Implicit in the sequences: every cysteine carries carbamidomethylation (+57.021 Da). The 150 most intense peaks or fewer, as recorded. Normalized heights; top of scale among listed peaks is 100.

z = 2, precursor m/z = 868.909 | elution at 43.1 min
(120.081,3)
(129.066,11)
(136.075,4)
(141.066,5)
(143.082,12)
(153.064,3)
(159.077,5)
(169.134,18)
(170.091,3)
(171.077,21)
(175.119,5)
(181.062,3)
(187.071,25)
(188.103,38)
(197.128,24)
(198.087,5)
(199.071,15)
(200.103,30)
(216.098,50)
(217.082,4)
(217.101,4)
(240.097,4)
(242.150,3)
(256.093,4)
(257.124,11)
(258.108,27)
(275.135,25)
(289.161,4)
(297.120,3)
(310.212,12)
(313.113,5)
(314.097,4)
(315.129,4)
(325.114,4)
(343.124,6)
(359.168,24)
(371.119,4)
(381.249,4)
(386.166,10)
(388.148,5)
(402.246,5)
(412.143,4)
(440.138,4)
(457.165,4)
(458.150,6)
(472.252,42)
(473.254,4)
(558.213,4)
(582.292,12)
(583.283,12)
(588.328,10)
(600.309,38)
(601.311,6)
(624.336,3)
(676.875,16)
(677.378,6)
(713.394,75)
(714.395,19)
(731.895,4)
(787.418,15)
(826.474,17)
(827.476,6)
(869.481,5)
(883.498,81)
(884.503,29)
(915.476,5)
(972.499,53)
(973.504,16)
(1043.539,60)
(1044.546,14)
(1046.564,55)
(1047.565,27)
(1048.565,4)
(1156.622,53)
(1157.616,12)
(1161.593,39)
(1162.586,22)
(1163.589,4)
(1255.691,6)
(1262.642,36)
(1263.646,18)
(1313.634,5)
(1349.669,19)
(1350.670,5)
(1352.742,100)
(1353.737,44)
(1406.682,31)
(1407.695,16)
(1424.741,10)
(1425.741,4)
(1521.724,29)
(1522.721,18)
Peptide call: NTDGSTDYGILQIN[-17.0265]SR
Confidence: medium
Measured neutral mass: 1735.803 Da
Explained peaks:
883.498 → y8
713.394 → y6
1046.564 → y9
216.098 → b2
472.252 → y4
1161.593 → y10
600.309 → y5
188.103 → a2
1262.642 → y11
1406.682 → y13
1521.724 → y14
884.503 → y8 isotope
1047.565 → y9 isotope
359.168 → y3
1162.586 → y10 isotope
714.395 → y6 isotope
1349.669 → y12
1522.721 → y14 isotope
1263.646 → y11 isotope
826.474 → y7
1407.695 → y13 isotope
199.071 → b2-NH3
582.292 → y5-H2O
583.283 → y5-NH3
601.311 → y5 isotope
458.150 → b5-NH3
827.476 → y7 isotope
388.148 → b4
175.119 → y1
313.113 → b3-H2O
198.087 → b2-H2O
1350.670 → y12 isotope
457.165 → b5-H2O
473.254 → y4 isotope
136.075 → imm Y
314.097 → b3-NH3
371.119 → b4-NH3
217.101 → b2 isotope
1048.565 → y9 2nd isotope
1163.589 → y10 2nd isotope
558.213 → b6-H2O
217.082 → int(TD)
242.150 → int(LQ)

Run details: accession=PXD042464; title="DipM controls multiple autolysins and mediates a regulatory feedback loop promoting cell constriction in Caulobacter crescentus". The specimen is from Caulobacter vibrioides. Recorded for this sample: strain: NA1000 derivative; material: cells; extract: anti-FLAG co-immunoprecipitation after formaldehyde crosslinking. The protein sample was treated with trypsin for digestion. Tandem mass spectra were obtained on Q Exactive Plus by means of HCD fragmentation.